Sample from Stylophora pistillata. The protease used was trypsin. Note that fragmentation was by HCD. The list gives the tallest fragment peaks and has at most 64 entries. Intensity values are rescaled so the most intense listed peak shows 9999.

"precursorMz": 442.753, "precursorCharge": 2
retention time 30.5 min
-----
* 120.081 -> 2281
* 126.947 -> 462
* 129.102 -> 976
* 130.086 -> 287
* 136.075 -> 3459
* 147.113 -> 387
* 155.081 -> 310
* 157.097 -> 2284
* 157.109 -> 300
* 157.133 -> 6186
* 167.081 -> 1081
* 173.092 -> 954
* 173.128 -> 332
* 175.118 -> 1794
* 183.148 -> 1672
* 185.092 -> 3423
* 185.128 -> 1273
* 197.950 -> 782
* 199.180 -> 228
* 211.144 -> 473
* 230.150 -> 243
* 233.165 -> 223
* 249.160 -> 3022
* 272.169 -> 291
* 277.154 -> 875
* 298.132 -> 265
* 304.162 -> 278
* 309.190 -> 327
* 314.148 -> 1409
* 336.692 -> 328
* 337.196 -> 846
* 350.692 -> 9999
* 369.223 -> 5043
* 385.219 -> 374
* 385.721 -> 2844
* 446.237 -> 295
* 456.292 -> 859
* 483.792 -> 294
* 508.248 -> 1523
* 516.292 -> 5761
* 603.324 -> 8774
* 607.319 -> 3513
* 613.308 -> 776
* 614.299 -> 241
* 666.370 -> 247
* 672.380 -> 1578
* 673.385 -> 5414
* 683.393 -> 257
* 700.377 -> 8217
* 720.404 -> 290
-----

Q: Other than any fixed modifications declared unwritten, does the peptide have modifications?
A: No, none to report.

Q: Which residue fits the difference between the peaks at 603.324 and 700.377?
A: The observed gap, 97.053, agrees with the residue mass of proline (P), 97.053.

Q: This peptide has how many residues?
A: 8 residues.

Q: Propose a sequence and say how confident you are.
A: AIPSFPPR
Confidence: very strong, 98%
Could also be: none

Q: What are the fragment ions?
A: F immonium at 120.081 | internal PS-CO at 157.097 | y1-H2O+ at 157.109 | a2+ at 157.133 | internal PS-H2O at 167.081 | y1+ at 175.118 | internal IP-CO at 183.148 | internal PS at 185.092 | b2+ at 185.128 | internal IP at 211.144 | y2+ at 272.169 | y6++ at 350.692 | y3+ at 369.223 | y5+ at 603.324 | y6+ at 700.377

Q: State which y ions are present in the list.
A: y1, y2, y3, y5 and y6.

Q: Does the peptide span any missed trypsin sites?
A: The peptide contains none.

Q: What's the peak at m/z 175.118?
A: For m/z 175.118, the assignment is y1+: the last residue (R), charge 1+.

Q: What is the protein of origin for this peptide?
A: Flavin-containing monooxygenase (FMOGS-OX3, A0A2B4RZN4), residues 95 to 102.